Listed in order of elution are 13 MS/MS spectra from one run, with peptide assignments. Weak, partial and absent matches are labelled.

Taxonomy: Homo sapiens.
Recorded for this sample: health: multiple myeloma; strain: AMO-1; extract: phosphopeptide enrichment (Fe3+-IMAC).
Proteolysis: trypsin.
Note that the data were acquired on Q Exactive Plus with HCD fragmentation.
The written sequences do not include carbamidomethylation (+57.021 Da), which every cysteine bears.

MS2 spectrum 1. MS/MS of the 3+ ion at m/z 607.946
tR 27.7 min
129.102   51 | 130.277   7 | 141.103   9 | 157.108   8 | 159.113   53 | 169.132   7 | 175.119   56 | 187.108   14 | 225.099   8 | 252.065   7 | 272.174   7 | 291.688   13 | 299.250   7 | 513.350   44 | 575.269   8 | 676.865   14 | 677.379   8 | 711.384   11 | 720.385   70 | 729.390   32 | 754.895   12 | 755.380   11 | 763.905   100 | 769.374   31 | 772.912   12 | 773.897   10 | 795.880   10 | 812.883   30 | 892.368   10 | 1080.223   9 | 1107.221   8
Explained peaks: none made
Sequence: not identified
Precursor neutral mass: 1820.816 Da

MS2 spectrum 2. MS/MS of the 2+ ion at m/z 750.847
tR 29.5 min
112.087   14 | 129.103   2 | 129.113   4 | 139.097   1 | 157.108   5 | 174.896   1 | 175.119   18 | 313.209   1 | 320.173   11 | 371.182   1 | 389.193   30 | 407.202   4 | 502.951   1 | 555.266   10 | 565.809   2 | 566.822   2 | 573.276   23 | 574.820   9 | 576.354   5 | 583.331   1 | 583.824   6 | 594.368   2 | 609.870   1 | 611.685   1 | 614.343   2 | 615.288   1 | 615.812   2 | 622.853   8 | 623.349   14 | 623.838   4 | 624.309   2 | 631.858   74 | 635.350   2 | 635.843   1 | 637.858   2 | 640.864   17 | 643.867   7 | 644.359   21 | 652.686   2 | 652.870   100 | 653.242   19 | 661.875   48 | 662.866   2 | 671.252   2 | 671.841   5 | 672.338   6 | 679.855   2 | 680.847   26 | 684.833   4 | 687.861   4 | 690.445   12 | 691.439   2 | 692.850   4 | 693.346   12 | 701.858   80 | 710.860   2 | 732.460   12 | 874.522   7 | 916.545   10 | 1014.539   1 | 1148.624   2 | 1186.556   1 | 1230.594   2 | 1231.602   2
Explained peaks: none made
Sequence: no peptide assigned
Precursor neutral mass: 1499.679 Da

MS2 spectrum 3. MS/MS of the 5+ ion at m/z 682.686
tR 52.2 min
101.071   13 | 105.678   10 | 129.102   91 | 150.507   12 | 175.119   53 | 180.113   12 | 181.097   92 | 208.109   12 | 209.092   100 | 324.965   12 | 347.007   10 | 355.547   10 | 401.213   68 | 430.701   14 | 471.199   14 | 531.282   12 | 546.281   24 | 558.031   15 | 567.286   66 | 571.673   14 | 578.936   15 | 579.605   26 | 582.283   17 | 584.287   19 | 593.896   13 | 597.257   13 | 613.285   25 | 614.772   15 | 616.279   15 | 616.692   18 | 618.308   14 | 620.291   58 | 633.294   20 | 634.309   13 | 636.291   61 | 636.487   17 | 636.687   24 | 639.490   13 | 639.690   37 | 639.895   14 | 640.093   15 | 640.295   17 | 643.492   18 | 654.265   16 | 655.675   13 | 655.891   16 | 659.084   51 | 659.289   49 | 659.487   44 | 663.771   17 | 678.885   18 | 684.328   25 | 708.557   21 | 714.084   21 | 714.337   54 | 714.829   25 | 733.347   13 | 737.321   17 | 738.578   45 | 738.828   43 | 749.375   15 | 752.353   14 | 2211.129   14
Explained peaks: none made
Sequence: not identified
Precursor neutral mass: 3408.394 Da

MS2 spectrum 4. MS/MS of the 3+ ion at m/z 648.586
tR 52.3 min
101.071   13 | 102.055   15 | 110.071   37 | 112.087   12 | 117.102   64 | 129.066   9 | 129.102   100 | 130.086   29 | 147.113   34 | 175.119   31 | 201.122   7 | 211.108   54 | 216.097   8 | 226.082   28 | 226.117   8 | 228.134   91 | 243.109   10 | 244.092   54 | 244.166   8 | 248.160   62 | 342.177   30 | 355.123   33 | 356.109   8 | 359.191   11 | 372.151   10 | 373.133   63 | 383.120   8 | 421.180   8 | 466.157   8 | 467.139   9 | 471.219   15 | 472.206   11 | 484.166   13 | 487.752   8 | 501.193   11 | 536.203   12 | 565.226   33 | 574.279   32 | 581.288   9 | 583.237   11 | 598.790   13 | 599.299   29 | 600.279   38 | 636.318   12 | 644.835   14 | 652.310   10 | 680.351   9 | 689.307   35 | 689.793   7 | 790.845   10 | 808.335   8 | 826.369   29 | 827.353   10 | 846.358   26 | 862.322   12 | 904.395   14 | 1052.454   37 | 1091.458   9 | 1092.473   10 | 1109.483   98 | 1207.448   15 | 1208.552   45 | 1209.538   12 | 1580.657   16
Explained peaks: none made
Sequence: no reliable match
Precursor neutral mass: 1942.736 Da

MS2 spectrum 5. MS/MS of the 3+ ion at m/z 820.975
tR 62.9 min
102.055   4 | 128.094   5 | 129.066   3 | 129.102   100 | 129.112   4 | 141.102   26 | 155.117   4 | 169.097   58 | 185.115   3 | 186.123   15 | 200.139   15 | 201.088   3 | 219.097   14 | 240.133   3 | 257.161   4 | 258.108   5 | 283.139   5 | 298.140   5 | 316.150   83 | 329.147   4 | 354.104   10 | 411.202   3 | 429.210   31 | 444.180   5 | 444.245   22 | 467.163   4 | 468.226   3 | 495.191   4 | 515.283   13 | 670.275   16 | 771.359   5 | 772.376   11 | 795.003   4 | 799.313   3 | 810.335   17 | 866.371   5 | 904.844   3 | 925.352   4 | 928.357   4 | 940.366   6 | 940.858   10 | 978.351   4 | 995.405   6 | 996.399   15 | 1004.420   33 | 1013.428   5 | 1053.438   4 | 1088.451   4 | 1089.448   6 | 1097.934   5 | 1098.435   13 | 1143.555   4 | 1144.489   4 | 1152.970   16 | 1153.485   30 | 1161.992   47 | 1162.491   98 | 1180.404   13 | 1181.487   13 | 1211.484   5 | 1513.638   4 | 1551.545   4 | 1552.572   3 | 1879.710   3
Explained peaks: none made
Sequence: unknown
Precursor neutral mass: 2459.903 Da

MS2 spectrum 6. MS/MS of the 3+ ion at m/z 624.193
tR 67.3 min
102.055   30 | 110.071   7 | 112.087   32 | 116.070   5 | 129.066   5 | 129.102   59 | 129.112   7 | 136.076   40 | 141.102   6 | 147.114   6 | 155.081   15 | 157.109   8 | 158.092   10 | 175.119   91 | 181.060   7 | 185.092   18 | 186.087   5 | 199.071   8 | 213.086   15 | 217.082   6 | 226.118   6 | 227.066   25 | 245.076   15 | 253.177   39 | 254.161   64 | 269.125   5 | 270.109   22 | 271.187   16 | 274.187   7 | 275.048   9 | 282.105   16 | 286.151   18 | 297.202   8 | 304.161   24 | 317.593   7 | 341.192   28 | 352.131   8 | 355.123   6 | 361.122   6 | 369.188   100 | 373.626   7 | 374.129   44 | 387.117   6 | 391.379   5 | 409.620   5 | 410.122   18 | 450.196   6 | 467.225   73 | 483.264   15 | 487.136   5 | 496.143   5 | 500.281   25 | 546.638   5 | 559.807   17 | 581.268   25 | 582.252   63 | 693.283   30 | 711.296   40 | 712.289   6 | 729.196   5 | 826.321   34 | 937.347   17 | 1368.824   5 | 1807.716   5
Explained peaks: none made
Sequence: none found
Precursor neutral mass: 1869.557 Da

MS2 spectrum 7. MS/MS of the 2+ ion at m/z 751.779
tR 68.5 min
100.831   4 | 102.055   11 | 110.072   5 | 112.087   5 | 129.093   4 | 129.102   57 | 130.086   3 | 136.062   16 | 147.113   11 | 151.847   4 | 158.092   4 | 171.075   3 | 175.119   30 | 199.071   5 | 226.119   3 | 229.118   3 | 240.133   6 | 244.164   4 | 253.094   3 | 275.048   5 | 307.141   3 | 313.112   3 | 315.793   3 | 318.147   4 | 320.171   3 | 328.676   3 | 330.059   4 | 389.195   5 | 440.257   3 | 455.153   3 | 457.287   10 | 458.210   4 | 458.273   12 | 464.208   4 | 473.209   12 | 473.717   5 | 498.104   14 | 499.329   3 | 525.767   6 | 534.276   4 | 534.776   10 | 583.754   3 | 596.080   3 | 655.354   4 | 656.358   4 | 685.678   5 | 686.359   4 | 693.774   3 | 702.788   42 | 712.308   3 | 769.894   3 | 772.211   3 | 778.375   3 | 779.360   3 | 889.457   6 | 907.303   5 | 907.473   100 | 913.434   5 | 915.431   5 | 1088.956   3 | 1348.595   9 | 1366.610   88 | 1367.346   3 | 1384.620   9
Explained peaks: none made
Sequence: no reliable match
Precursor neutral mass: 1501.543 Da

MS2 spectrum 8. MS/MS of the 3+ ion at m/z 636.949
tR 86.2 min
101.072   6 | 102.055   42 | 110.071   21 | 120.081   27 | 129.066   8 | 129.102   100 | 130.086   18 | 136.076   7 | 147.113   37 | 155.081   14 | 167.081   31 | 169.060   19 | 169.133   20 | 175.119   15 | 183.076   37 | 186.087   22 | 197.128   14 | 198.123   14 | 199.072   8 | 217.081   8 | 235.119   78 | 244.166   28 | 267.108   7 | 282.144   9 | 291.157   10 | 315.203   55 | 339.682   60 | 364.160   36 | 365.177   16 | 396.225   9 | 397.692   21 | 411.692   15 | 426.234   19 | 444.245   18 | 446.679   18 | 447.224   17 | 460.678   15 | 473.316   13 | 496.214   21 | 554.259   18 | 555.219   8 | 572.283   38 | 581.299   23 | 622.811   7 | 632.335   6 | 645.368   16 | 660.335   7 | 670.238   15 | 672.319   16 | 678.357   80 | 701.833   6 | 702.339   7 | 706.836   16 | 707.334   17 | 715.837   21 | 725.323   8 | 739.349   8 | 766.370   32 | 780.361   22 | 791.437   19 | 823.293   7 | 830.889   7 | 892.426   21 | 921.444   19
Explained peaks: none made
Sequence: none found
Precursor neutral mass: 1907.825 Da

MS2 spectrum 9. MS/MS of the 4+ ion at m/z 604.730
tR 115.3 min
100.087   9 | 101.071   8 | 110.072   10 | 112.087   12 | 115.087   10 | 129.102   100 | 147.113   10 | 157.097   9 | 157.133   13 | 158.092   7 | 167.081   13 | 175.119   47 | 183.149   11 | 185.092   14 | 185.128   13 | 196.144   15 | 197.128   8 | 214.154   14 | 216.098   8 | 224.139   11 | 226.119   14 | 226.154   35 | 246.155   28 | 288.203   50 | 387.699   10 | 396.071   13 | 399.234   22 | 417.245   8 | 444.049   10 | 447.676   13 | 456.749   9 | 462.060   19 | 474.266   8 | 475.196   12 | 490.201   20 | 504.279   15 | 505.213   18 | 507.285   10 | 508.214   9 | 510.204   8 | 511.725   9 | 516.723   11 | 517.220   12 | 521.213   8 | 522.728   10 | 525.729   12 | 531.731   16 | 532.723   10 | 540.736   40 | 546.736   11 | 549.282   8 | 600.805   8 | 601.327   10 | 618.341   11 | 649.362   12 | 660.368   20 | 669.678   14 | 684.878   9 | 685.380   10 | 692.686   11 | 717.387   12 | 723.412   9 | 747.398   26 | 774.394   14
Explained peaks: none made
Sequence: no peptide assigned
Precursor neutral mass: 2414.891 Da

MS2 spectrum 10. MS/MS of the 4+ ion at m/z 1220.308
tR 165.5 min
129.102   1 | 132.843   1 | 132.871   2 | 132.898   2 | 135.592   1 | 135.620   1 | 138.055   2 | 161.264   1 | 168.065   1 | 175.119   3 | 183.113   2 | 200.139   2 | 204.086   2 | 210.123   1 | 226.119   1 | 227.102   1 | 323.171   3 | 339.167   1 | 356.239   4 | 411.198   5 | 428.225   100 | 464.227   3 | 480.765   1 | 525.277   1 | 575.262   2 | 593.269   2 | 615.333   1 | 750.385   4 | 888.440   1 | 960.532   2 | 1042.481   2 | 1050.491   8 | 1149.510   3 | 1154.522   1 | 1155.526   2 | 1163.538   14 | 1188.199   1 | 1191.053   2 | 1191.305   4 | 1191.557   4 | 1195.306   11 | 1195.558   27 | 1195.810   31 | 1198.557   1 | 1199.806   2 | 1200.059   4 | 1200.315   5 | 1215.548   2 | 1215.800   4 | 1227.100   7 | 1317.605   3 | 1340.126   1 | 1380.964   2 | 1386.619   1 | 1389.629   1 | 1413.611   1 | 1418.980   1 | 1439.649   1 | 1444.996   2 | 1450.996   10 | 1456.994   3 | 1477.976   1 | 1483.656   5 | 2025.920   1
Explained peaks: none made
Sequence: none found
Precursor neutral mass: 4877.203 Da

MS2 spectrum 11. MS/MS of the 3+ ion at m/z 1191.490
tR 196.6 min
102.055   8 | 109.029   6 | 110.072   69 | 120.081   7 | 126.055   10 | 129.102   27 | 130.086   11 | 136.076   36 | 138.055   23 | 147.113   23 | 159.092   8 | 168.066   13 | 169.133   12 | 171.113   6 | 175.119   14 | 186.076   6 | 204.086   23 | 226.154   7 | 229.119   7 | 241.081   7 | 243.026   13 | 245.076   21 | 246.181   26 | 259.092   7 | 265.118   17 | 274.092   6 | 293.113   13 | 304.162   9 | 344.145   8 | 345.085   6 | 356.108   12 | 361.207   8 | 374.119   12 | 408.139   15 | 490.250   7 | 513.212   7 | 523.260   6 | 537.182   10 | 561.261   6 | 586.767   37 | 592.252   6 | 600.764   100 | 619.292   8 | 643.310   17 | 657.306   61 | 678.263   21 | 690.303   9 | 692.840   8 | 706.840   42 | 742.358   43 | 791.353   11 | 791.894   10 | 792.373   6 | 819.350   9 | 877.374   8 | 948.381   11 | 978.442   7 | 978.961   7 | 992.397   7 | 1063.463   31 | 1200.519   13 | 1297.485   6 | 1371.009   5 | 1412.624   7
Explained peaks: none made
Sequence: unassigned
Precursor neutral mass: 3571.448 Da

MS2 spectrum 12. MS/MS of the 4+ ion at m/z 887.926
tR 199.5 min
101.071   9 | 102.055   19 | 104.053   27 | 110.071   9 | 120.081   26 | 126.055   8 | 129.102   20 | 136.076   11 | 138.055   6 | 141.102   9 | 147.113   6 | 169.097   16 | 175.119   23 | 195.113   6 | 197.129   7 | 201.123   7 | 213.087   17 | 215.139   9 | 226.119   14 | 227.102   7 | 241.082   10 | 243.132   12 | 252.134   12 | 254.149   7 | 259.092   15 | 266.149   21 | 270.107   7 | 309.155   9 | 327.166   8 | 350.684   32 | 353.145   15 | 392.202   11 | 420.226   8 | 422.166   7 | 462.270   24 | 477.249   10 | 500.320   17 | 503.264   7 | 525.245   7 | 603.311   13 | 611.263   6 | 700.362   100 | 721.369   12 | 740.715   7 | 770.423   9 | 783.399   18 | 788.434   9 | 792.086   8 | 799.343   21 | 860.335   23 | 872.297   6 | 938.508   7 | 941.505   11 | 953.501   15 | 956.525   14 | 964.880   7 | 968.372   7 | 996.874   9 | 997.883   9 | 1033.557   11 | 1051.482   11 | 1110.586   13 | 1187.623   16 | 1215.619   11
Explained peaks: none made
Sequence: no confident match
Precursor neutral mass: 3547.675 Da

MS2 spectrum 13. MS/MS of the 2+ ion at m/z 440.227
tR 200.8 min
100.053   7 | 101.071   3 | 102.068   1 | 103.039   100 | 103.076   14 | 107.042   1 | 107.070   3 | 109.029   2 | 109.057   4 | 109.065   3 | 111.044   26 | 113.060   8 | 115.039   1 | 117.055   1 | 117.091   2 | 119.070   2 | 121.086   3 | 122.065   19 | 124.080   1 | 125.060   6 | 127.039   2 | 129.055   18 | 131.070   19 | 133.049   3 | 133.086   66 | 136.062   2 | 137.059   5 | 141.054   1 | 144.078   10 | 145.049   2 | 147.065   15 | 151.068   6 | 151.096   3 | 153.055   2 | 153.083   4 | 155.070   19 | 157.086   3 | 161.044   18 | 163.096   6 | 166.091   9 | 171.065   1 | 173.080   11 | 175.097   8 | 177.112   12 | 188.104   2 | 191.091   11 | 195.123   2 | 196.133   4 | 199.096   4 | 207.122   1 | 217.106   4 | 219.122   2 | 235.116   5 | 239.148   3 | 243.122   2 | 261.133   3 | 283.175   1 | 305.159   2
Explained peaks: none made
Sequence: none found
Precursor neutral mass: 878.439 Da